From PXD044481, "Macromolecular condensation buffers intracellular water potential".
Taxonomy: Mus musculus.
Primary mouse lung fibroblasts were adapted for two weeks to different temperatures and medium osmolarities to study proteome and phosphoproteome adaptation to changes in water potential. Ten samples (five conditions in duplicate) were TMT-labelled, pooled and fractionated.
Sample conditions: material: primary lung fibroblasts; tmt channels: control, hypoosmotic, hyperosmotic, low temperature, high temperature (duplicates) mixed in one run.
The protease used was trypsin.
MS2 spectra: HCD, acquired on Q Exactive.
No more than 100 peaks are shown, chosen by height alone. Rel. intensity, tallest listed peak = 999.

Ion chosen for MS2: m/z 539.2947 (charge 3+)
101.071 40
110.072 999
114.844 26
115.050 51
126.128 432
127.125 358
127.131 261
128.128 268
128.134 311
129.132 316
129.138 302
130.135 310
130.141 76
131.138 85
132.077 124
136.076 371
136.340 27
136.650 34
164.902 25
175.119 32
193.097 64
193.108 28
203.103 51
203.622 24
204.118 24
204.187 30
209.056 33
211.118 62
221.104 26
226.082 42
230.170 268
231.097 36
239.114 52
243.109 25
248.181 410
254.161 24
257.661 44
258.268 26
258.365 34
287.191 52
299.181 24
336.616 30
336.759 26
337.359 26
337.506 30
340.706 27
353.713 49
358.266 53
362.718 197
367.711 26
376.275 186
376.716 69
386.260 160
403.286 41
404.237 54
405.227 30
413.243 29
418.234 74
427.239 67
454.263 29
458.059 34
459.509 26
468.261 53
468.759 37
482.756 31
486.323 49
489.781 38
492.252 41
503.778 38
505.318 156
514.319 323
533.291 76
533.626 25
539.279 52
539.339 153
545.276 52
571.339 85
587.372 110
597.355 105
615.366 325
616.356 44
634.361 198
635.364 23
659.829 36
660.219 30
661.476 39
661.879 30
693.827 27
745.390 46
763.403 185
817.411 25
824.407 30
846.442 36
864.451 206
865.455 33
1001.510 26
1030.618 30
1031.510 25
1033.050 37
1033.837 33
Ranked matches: {"[TMT6plex]-GVQTHTEEEK[TMT6plex]": "99%"}
Mods: a TMT 6/10/11-plex tag on the N-terminus and a TMT 6/10/11-plex tag on K10; Molecular formula: C63[13C]8H116N16[15N]2O24; Calculated monoisotopic mass: 1614.8619 Da; Share of listed intensity explained: 70%; Protein: Follistatin-related protein 1 (Fstl1, Q62356); Precursor neutral mass: 1614.862 Da
Assigned peaks: [(376.275, "y1"), (505.318, "y2"), (634.361, "y3"), (763.403, "y4"), (864.451, "y5"), (1001.510, "y6"), (287.191, "b1"), (386.260, "b2"), (514.319, "b3"), (615.366, "b4"), (376.716, "b5++"), (427.239, "b6++"), (616.356, "y3-H2O"), (745.390, "y4-H2O"), (846.442, "y5-H2O"), (492.252, "y6-H2O++"), (597.355, "b4-H2O"), (367.711, "b5-H2O++"), (418.234, "b6-H2O++"), (482.756, "b7-H2O++"), (358.266, "a2"), (486.323, "a3"), (587.372, "a4"), (533.291, "prec-H2O+++"), (203.103, "internal-TE-CO"), (211.118, "internal-TH-CO"), (221.104, "internal-TH-H2O"), (231.097, "internal-TE"), (239.114, "internal-TH"), (101.071, "immonium Q"), (110.072, "immonium H"), (230.170, "tag ion"), (126.128, "reporter"), (127.125, "reporter"), (127.131, "reporter"), (128.128, "reporter"), (128.134, "reporter"), (129.132, "reporter"), (129.138, "reporter"), (130.135, "reporter"), (130.141, "reporter"), (131.138, "reporter"), (533.626, "prec-H2O+++ 13C"), (635.364, "y3 13C"), (865.455, "y5 13C")]